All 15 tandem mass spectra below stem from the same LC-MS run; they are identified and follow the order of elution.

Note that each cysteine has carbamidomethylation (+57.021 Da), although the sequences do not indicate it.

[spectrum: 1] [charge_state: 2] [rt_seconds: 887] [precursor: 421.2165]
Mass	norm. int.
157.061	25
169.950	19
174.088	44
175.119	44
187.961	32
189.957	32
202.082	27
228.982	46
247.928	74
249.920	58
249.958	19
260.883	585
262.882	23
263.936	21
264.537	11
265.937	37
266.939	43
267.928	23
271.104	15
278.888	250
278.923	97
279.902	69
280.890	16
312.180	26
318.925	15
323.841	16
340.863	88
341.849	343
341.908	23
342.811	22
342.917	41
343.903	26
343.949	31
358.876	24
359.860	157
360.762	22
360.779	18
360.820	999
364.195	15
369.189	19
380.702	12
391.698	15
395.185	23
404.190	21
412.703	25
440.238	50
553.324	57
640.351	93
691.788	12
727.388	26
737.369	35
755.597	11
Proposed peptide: NSSLQHR (90%)
Share of listed intensity explained: 11%
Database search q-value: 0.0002
Neutral mass: 840.418 Da
Peak annotations: 174.09 [a2]; 175.12 [y1]; 202.08 [b2]; 271.10 [b3-H2O]; 312.18 [y2]; 364.20 [y6++]; 412.70 [prec-NH3++]; 440.24 [y3]; 553.32 [y4]; 640.35 [y5]; 727.39 [y6]

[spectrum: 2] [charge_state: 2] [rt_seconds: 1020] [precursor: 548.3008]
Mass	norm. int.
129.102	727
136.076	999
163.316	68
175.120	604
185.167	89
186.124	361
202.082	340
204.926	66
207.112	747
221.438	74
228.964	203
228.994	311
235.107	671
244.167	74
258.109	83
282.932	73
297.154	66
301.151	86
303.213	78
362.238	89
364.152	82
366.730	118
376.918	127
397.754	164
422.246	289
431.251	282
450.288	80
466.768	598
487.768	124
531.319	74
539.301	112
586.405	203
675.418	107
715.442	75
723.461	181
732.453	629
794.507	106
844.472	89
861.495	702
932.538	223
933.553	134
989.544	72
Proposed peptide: YAEGKPFKR (99%)
Share of listed intensity explained: 66%
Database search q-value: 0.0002
Neutral mass: 1094.587 Da
Peak annotations: 136.08 [imm(Y)]; 175.12 [y1]; 186.12 [internal GK]; 207.11 [a2]; 235.11 [b2]; 258.11 [internal AEG]; 303.21 [y2]; 364.15 [b3]; 366.73 [y6++]; 422.25 [y7-H2O++]; 431.25 [y7++]; 450.29 [y3]; 466.77 [y8++]; 539.30 [prec-H2O++]; 675.42 [y5]; 732.45 [y6]; 844.47 [y7-NH3]; 861.50 [y7]; 932.54 [y8]

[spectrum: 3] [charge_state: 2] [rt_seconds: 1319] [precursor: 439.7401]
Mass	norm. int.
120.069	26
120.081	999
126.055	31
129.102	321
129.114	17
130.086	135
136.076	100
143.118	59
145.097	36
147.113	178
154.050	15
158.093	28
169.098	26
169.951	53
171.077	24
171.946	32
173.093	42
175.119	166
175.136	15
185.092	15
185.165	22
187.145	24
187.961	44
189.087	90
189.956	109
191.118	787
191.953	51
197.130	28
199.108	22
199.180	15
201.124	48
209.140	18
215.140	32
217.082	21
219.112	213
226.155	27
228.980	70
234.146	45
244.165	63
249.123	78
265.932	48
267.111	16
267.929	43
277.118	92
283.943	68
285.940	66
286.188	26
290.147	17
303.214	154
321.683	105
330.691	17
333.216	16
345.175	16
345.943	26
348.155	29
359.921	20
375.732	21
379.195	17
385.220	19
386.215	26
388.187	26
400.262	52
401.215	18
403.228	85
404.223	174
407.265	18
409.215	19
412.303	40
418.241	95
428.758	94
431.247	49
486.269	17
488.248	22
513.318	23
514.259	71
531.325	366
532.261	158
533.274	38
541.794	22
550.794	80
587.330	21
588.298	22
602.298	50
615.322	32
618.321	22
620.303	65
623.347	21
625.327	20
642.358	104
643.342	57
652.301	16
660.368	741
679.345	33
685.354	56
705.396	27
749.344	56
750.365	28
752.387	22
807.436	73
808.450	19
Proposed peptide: AFELDRK (99%)
Share of listed intensity explained: 62%
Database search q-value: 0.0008
Neutral mass: 877.466 Da
Peak annotations: 120.08 [imm(F)]; 129.10 [y1-H2O]; 129.11 [imm(R)]; 130.09 [y1-NH3]; 147.11 [y1]; 191.12 [a2]; 219.11 [b2]; 249.12 [internal FE-CO]; 277.12 [internal FE]; 286.19 [y2-NH3]; 303.21 [y2]; 321.68 [y5-H2O++]; 330.69 [y5++]; 348.16 [b3]; 385.22 [internal LDR]; 401.22 [y3-NH3]; 404.22 [y6++]; 418.24 [y3]; 513.32 [y4-H2O]; 514.26 [internal ELDR]; 531.33 [y4]; 642.36 [y5-H2O]; 643.34 [y5-NH3]; 660.37 [y5]; 807.44 [y6]

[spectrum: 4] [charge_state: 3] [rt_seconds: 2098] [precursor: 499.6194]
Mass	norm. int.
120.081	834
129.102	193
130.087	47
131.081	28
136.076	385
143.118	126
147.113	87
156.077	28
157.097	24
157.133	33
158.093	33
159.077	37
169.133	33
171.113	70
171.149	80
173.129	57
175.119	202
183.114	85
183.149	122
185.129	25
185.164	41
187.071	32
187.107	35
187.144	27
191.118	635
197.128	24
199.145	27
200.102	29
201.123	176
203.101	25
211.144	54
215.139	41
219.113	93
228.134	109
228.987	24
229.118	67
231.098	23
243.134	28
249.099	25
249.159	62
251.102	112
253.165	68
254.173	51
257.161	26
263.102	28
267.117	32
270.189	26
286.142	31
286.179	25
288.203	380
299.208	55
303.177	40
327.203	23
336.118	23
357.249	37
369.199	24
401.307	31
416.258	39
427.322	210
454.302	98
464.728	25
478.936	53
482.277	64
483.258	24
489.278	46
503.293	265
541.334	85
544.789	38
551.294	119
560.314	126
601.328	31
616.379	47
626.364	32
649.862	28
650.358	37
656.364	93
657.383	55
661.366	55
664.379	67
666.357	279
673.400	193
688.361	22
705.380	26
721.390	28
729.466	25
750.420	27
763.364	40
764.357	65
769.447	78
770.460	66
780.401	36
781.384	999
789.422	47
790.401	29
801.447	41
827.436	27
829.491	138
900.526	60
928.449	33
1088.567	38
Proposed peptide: VVPLANLEQETRK (90%)
Share of listed intensity explained: 8%
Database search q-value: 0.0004
Neutral mass: 1495.836 Da
Peak annotations: 129.10 [y1-H2O]; 130.09 [y1-NH3]; 147.11 [y1]; 171.15 [a2]; 199.15 [b2]; 544.79 [y9++]; 601.33 [y10++]; 649.86 [y11++]; 650.36 [y11++ iso1]; 661.37 [y5]; 790.40 [y6]; 1088.57 [y9]
Further peaks fit a co-eluting peptide: VAGVLASVGAR, 2+, precursor 500.30. Ions: 171.11 [b2]; 175.12 [y1]; 228.13 [b3]; 303.18 [y3]; 327.20 [b4]; 489.28 [y5]; 560.31 [y6]; 673.40 [y7]; 829.49 [y9]; 900.53 [y10]

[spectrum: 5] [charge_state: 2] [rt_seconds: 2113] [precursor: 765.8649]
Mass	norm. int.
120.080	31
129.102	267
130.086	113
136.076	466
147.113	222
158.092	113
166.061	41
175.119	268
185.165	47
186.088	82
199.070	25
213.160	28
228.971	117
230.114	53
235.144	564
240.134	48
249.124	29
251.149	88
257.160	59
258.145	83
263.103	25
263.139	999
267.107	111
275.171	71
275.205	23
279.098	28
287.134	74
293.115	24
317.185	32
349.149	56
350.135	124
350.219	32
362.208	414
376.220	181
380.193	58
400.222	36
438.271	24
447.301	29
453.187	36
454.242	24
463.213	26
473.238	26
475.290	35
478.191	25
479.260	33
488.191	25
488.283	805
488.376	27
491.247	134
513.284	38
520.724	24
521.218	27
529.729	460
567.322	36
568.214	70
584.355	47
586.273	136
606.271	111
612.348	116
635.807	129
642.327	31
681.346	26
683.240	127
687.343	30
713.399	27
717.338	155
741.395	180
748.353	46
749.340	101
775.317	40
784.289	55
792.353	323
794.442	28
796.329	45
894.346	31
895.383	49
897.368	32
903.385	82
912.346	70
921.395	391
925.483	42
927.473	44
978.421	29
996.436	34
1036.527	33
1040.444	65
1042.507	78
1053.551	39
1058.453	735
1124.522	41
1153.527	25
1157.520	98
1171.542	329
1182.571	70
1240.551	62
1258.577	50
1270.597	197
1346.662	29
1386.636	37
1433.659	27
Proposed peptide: NAYEQMINEYKK (90%)
Share of listed intensity explained: 15%
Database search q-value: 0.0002
Neutral mass: 1529.715 Da
Peak annotations: 129.10 [y1-H2O]; 130.09 [y1-NH3]; 136.08 [imm(Y)]; 147.11 [y1]; 158.09 [a2]; 186.09 [b2]; 275.21 [y2]; 349.15 [b3]; 438.27 [y3]; 454.24 [y7-H2O++]; 478.19 [b4]; 567.32 [y4]; 681.35 [y5]; 794.44 [y6]; 925.48 [y7]; 1036.53 [y8-NH3]; 1053.55 [y8]; 1182.57 [y9]

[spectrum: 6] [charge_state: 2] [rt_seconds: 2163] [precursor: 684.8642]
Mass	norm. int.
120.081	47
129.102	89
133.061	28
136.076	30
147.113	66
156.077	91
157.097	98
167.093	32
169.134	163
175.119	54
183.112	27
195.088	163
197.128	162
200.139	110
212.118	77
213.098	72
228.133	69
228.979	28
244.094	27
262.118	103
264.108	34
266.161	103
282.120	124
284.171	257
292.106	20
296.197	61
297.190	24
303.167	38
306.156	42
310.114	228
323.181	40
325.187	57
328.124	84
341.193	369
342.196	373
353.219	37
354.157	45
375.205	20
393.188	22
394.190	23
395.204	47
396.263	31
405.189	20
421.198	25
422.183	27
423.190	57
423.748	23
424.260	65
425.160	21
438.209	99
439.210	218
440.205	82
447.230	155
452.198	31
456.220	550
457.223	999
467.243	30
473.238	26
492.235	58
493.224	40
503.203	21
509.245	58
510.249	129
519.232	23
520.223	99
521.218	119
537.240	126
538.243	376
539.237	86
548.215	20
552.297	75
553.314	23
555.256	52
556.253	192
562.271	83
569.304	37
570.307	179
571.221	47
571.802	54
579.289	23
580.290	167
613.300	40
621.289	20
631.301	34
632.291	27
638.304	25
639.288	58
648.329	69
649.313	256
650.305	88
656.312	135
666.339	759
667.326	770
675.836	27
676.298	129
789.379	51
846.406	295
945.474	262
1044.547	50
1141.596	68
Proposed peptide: VGAPVVGINDSGGAR (90%)
Share of listed intensity explained: 14%
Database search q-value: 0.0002
Neutral mass: 1367.714 Da
Peak annotations: 129.10 [a2]; 157.10 [b2]; 175.12 [y1]; 200.14 [a3]; 228.13 [b3]; 297.19 [a4]; 325.19 [b4]; 396.26 [a5]; 424.26 [b5]; 447.23 [y5]; 473.24 [y10++]; 676.30 [y7]; 789.38 [y8]; 846.41 [y9]; 945.47 [y10]; 1044.55 [y11]; 1141.60 [y12]

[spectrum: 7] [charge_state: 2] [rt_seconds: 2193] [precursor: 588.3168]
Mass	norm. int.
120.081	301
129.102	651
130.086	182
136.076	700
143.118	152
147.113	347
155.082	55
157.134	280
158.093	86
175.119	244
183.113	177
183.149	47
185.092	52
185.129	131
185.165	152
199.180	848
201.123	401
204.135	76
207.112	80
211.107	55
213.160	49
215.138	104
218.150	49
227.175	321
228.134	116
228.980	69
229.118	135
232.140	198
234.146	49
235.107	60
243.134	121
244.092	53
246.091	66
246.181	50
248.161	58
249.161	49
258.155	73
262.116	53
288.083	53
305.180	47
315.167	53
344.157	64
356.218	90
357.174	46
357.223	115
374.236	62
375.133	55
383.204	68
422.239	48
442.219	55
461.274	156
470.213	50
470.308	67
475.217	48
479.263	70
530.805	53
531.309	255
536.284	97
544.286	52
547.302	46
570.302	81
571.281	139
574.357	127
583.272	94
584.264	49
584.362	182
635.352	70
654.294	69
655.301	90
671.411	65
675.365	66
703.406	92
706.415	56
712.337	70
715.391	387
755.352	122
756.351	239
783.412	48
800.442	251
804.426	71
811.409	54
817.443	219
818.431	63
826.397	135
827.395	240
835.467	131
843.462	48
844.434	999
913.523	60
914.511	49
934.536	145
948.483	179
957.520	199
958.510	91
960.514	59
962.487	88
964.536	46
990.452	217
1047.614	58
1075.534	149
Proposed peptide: FNAHIEVFAK (90%)
Share of listed intensity explained: 18%
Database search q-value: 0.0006
Neutral mass: 1174.619 Da
Peak annotations: 120.08 [imm(F)]; 129.10 [y1-H2O]; 130.09 [y1-NH3]; 147.11 [y1]; 201.12 [y2-NH3]; 218.15 [y2]; 262.12 [b2]; 422.24 [y7++]; 442.22 [a4]; 470.21 [b4]; 706.42 [y6]; 712.34 [b6]; 783.41 [a7]; 811.41 [b7]; 843.46 [y7]; 914.51 [y8]
Further peaks fit a co-eluting peptide: KLVSLVGFQGK, 2+, precursor 588.36. Ions: 204.14 [y2]; 479.26 [y4]; 536.28 [y5]; 635.35 [y6]; 835.47 [y8]; 934.54 [y9]; 1047.61 [y10]

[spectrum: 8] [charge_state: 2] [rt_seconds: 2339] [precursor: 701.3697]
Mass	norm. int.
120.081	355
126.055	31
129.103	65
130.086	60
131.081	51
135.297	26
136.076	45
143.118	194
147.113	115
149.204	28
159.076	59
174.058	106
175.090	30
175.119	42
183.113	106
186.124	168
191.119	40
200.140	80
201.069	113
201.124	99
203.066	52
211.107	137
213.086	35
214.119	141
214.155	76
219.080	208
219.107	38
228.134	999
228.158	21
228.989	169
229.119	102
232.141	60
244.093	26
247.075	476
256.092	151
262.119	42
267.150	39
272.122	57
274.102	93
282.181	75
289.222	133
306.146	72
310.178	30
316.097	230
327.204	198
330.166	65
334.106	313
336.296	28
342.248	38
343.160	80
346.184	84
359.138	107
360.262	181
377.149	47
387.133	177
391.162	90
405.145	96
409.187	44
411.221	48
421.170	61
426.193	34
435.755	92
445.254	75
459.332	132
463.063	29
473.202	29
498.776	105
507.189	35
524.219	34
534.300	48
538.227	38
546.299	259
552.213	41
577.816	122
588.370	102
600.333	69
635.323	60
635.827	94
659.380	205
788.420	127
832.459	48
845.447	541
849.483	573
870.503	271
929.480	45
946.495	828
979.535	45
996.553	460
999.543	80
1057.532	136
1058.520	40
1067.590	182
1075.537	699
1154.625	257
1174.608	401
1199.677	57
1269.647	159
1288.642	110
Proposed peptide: INVETGEITVNGR (99%)
Share of listed intensity explained: 39%
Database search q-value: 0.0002
Neutral mass: 1400.725 Da
Peak annotations: 175.12 [y1]; 200.14 [a2]; 211.11 [b2-NH3]; 228.13 [b2]; 232.14 [y2]; 310.18 [b3-NH3]; 327.20 [b3]; 330.17 [internal VET]; 343.16 [internal NVE]; 346.18 [y3]; 445.25 [y4]; 546.30 [y5]; 635.83 [y12-H2O++]; 659.38 [y6]; 788.42 [y7]; 845.45 [y8]; 929.48 [y9-NH3]; 946.50 [y9]; 1057.53 [y10-H2O]; 1058.52 [y10-NH3]; 1075.54 [y10]; 1174.61 [y11]; 1288.64 [y12]

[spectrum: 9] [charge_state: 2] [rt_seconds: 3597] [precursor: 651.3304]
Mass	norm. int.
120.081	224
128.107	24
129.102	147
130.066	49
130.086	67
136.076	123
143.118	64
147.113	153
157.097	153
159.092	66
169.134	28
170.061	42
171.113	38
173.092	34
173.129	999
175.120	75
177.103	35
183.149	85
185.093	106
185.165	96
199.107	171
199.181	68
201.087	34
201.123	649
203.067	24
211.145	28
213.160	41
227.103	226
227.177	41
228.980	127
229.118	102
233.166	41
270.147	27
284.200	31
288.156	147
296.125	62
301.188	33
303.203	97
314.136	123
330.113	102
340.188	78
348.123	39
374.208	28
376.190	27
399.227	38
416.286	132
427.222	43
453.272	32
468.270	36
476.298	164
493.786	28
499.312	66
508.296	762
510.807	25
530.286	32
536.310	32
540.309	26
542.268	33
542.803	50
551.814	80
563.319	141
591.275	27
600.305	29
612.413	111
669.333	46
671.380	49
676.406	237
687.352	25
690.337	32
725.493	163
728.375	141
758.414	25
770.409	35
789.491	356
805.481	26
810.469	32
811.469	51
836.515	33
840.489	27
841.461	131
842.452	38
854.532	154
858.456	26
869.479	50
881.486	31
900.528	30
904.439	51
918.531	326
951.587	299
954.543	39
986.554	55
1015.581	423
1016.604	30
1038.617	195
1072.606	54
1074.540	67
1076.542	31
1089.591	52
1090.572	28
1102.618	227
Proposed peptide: EAM[Oxidation]IISVFGYR (90%)
Share of listed intensity explained: 9%
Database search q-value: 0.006
Neutral mass: 1300.646 Da
Peak annotations: 120.08 [imm(F)]; 136.08 [imm(Y)]; 173.09 [a2]; 175.12 [y1]; 201.09 [b2]; 330.11 [b3-H2O]; 348.12 [b3]; 542.27 [y4]; 728.38 [y6]; 841.46 [y7]; 954.54 [y8]

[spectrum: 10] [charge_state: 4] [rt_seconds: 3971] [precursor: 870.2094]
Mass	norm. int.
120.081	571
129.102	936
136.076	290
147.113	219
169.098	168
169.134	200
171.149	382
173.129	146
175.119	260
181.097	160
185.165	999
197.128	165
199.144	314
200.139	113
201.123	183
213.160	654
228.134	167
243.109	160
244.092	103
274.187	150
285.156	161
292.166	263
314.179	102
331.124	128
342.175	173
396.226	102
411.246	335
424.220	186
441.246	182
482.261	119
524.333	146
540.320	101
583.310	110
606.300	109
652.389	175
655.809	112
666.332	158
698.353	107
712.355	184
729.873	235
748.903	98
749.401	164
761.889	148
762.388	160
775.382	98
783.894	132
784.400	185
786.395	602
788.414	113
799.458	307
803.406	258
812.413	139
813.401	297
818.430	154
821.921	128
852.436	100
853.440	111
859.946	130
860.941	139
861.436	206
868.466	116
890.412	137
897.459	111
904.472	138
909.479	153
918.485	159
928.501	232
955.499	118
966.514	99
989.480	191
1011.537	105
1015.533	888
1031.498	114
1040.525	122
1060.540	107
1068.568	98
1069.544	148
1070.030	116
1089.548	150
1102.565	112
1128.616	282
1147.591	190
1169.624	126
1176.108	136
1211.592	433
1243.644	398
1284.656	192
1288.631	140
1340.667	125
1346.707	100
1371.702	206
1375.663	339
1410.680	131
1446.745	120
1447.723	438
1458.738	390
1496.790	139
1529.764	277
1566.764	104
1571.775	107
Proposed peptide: VLFSEVSPRPHDTGLVTLASQDISEFQIHVR (99%)
Share of listed intensity explained: 38%
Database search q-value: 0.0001
Neutral mass: 3476.808 Da
Peak annotations: 120.08 [imm(F)]; 175.12 [y1]; 185.17 [a2]; 213.16 [b2]; 274.19 [y2]; 331.12 [internal SQD]; 411.25 [y3]; 524.33 [y4]; 652.39 [y5]; 729.87 [y12++]; 761.89 [b14++]; 762.39 [b14++ iso1]; 799.46 [y6]; 818.43 [b15++]; 909.48 [b17-H2O++]; 918.49 [b17++]; 928.50 [y7]; 966.51 [b18-NH3++]; 1015.53 [y8]; 1128.62 [y9]; 1243.64 [y10]; 1371.70 [y11]; 1447.72 [b13-H2O]; 1458.74 [y12]; 1529.76 [y13]

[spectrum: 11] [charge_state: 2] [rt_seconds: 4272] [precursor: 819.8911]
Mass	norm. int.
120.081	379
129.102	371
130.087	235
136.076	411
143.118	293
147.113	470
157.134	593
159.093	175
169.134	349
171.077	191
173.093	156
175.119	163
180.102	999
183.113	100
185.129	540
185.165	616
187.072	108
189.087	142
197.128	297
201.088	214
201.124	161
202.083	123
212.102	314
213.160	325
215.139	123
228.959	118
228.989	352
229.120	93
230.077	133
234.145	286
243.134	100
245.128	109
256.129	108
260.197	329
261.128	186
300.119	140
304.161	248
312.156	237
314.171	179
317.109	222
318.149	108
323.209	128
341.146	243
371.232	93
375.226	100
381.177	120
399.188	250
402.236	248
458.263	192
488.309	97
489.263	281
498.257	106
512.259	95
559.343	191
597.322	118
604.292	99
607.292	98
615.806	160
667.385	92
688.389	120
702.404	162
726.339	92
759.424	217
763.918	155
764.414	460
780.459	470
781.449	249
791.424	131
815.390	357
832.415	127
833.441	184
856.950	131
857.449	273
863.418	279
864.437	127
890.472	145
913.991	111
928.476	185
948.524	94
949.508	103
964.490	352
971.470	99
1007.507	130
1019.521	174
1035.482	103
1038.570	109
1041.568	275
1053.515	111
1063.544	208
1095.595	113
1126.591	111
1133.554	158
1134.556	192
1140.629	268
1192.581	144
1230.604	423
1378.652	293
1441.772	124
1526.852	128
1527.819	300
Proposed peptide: LM[Oxidation]GEEVMMDVIDLK (90%)
Share of listed intensity explained: 16%
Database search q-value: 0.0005
Neutral mass: 1637.768 Da
Peak annotations: 129.10 [y1-H2O]; 130.09 [y1-NH3]; 147.11 [y1]; 197.13 [b2-CH4SO]; 260.20 [y2]; 261.13 [b2]; 318.15 [b3]; 375.23 [y3]; 488.31 [y4]; 702.40 [y6]; 833.44 [y7]; 964.49 [y8]; 1063.54 [y9]; 1192.58 [y10]; 1378.65 [y12]

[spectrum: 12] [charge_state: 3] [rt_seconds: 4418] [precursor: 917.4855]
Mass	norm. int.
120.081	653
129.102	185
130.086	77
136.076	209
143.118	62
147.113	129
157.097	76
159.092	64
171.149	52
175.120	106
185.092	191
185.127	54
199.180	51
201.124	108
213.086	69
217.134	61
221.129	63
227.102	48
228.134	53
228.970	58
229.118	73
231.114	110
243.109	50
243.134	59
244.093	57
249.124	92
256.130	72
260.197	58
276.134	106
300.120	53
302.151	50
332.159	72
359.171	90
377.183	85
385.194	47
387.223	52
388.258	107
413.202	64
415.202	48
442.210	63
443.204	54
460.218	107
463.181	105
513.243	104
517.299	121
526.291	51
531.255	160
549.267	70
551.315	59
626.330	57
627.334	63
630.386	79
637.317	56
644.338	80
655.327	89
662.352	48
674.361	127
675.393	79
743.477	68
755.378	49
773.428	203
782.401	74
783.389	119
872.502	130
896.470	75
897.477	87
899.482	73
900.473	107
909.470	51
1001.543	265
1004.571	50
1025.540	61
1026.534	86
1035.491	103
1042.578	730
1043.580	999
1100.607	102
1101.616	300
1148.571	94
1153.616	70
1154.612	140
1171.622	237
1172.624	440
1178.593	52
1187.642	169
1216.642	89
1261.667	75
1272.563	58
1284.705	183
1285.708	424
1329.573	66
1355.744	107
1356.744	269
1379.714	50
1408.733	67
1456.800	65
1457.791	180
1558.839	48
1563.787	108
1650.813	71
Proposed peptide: RVVGFDVVEVSPSYDPSEITSVLGAK (90%)
Share of listed intensity explained: 31%
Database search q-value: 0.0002
Neutral mass: 2749.435 Da
Peak annotations: 120.08 [b2-NH3++]; 129.10 [y1-H2O]; 130.09 [y1-NH3]; 136.08 [imm(Y)]; 147.11 [y1]; 201.12 [y2-NH3]; 300.12 [internal DPS]; 387.22 [b7++]; 388.26 [y4]; 413.20 [internal EVSP]; 463.18 [internal PSYD]; 551.32 [y11++]; 674.36 [b6]; 675.39 [y7]; 773.43 [b7]; 782.40 [y15++]; 872.50 [b8]; 1001.54 [b9]; 1004.57 [y10]; 1100.61 [b10]; 1101.62 [y11]; 1187.64 [b11]; 1216.64 [y12]; 1284.71 [b12]; 1379.71 [y13]; 1563.79 [y15]; 1650.81 [y16]

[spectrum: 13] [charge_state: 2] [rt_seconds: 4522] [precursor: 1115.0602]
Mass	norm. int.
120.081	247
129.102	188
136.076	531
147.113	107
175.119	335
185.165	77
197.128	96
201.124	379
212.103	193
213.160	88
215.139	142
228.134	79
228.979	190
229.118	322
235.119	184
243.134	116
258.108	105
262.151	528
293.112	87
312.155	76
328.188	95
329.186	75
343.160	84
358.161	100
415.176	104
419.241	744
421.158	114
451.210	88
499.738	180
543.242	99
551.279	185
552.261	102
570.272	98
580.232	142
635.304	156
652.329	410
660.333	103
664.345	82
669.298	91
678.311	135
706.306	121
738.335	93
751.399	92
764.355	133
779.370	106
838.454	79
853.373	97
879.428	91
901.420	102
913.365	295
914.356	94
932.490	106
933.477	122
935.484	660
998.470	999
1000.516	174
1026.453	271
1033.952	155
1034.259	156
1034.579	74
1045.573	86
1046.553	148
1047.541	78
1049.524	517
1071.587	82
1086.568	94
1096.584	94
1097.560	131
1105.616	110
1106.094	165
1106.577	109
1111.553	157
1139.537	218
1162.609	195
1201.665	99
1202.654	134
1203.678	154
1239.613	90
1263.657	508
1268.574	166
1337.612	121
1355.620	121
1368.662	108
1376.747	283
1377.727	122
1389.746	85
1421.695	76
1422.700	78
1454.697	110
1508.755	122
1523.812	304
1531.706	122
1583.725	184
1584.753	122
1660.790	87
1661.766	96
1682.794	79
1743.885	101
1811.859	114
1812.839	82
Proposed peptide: DIEGAGYFITINPSVTFQEK (99%)
Share of listed intensity explained: 35%
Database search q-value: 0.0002
Neutral mass: 2228.106 Da
Peak annotations: 120.08 [imm(F)]; 129.10 [y1-H2O]; 136.08 [imm(Y)]; 147.11 [y1]; 201.12 [a2]; 229.12 [b2]; 258.11 [internal EGA]; 358.16 [b3]; 543.24 [b6]; 551.28 [y4]; 635.30 [y5-NH3]; 652.33 [y5]; 660.33 [internal PSVTFQ]; 678.31 [a7]; 706.31 [b7]; 751.40 [y6]; 853.37 [b8]; 935.48 [y8]; 1049.52 [y9]; 1162.61 [y10]; 1263.66 [y11]; 1376.75 [y12]; 1523.81 [y13]; 1743.89 [y15]

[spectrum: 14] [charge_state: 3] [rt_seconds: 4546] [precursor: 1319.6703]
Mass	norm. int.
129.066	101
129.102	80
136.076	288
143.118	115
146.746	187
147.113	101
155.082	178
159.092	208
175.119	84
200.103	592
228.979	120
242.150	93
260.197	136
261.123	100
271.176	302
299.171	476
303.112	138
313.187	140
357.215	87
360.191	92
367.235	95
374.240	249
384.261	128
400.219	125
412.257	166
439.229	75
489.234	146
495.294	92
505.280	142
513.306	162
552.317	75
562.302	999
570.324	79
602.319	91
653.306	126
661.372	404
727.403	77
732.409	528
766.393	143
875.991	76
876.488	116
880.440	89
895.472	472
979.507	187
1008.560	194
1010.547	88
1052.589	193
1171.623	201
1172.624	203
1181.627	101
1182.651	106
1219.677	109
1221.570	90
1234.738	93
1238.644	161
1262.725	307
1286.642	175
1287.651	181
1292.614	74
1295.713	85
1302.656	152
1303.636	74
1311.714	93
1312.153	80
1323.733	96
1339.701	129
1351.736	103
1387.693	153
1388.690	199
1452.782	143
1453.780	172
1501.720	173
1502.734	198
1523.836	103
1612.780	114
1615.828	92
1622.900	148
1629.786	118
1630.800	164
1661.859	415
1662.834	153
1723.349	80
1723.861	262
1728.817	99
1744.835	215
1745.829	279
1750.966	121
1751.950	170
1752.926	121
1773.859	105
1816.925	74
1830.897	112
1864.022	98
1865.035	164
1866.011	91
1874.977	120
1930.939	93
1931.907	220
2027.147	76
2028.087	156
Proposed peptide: GAAVLTGPTQRPLPYVELYWDQNTDYLYAVGMNLK (99%)
Share of listed intensity explained: 63%
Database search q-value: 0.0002
Neutral mass: 3955.989 Da
Peak annotations: 129.07 [b2]; 129.10 [y1-H2O]; 136.08 [imm(Y)]; 147.11 [y1]; 155.08 [internal GP]; 159.09 [imm(W)]; 200.10 [b3]; 242.15 [internal AAV]; 260.20 [y2]; 261.12 [internal PY]; 271.18 [a4]; 299.17 [b4]; 303.11 [internal GMN]; 357.22 [y3-NH3]; 360.19 [internal PYV]; 374.24 [y3]; 384.26 [a5]; 412.26 [b5]; 489.23 [internal PYVE]; 495.29 [b6-H2O]; 505.28 [y4]; 513.31 [b6]; 552.32 [b7-H2O]; 562.30 [y5]; 570.32 [b7]; 602.32 [internal PYVEL]; 661.37 [y6]; 732.41 [y7]; 875.99 [b17++]; 876.49 [b17++ iso1]; 895.47 [y8]; 1008.56 [y9]; 1052.59 [b11]; 1171.62 [y10]; 1172.62 [y10 iso1]; 1262.73 [b13]; 1286.64 [y11]; 1287.65 [y11 iso1]; 1387.69 [y12]; 1388.69 [y12 iso1]; 1501.72 [y13]; 1502.73 [y13 iso1]; 1612.78 [y14-NH3]; 1629.79 [y14]; 1630.80 [y14 iso1]; 1744.84 [y15]; 1745.83 [y15 iso1]; 1750.97 [b17]; 1864.02 [b18]; 1865.04 [b18 iso1]

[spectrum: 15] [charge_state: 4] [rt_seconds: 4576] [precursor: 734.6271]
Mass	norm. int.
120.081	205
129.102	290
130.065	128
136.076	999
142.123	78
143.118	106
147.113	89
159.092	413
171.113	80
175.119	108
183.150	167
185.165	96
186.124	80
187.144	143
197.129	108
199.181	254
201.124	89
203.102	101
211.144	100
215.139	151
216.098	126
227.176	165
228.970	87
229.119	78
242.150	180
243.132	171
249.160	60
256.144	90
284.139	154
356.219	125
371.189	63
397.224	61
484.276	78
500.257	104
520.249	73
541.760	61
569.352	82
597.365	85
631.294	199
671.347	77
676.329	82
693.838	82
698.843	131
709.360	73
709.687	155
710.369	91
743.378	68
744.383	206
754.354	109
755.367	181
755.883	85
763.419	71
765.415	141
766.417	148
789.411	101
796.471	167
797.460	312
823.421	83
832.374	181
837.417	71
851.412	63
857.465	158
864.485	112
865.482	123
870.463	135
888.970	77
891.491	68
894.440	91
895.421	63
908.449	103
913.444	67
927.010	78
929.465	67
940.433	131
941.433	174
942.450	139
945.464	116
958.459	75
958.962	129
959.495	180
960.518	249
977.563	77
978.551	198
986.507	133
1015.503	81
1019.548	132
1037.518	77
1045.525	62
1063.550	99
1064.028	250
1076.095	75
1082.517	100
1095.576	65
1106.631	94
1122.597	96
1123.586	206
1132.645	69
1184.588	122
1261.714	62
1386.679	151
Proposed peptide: RQGIILDYYITNVGDDLELIMSHTR (90%)
Share of listed intensity explained: 22%
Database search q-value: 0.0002
Neutral mass: 2934.479 Da
Peak annotations: 136.08 [imm(Y)]; 175.12 [y1]; 356.22 [internal LEL]; 500.26 [y4]; 631.29 [y5]; 693.84 [y12++]; 743.38 [y13++]; 744.38 [y6]; 766.42 [b13-H2O++]; 796.47 [b7]; 857.47 [y7]; 986.51 [y8]; 1122.60 [b9]; 1184.59 [y20++]; 1386.68 [y12]

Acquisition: Experimental condition: organism: Metallosphaera javensis; material: whole cells; treatment: none (host monoculture). The digestion used trypsin. Note that the data were acquired on Orbitrap Exploris 480 with HCD fragmentation.